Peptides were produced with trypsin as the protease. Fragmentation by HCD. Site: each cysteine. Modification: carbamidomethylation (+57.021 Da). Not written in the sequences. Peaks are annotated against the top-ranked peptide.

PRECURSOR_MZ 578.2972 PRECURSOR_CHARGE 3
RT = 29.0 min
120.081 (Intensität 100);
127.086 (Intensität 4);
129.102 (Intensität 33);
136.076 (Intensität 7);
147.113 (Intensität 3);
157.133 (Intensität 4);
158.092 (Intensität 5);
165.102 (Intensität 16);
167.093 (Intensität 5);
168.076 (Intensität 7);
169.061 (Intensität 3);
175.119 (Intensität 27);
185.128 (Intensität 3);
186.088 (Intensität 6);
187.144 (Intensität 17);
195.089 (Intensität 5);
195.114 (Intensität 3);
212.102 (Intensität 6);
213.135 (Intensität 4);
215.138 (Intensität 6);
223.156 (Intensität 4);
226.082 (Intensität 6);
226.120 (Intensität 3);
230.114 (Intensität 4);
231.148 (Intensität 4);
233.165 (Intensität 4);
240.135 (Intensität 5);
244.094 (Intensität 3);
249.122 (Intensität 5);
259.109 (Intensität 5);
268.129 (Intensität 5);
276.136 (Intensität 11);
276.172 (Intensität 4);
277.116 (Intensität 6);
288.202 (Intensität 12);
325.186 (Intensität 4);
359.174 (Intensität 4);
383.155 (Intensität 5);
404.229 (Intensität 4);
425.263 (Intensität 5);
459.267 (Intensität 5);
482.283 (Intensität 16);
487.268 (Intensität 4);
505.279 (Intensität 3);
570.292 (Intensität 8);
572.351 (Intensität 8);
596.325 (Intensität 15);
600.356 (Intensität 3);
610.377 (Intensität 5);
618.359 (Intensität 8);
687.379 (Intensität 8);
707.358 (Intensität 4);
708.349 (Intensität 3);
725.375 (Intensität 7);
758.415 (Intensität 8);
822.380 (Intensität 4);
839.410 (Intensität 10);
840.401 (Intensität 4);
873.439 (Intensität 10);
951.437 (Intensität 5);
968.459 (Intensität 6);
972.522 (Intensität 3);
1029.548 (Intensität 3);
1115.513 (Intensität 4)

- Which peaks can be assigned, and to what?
  175.119 is y1+; 288.202 is y2+; 425.263 is y3+; 213.135 is y3++; 482.283 is y4+; 596.325 is y5+; 725.375 is y6+; 839.410 is y7+; 968.459 is y8+; 1115.513 is y9+; 276.172 is b2+; 404.229 is b3+; 505.279 is b4+; 618.359 is b5+; 158.092 is y1-NH3+; 707.358 is y6-H2O+; 708.349 is y6-NH3+; 822.380 is y7-NH3+; 951.437 is y8-NH3+; 487.268 is b4-H2O+; 600.356 is b5-H2O+; 167.093 is int GH-CO; 187.144 is int TL-CO; 195.089 is int GH; 212.102 is int QT-H2O; 215.138 is int TL; 226.082 is int EN-H2O; 230.114 is int QT; 244.094 is int EN; 249.122 is int FE-CO; 259.109 is int FE-H2O; 276.136 is int FQ; 277.116 is int FE; 120.081 is imm(F)

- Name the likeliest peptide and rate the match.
  KFQTLFENENGHIR
Match confidence: 99%

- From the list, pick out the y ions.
  y1, y2, y3, y4, y5, y6, y7, y8 and y9.

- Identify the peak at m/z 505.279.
  The ion b4+ accounts for m/z 505.279: the first 4 residues (KFQT), charge 1+.

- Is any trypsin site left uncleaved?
  Missed cleavages: 1; C-terminal to K1.

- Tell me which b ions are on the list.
  b2, b3, b4 and b5.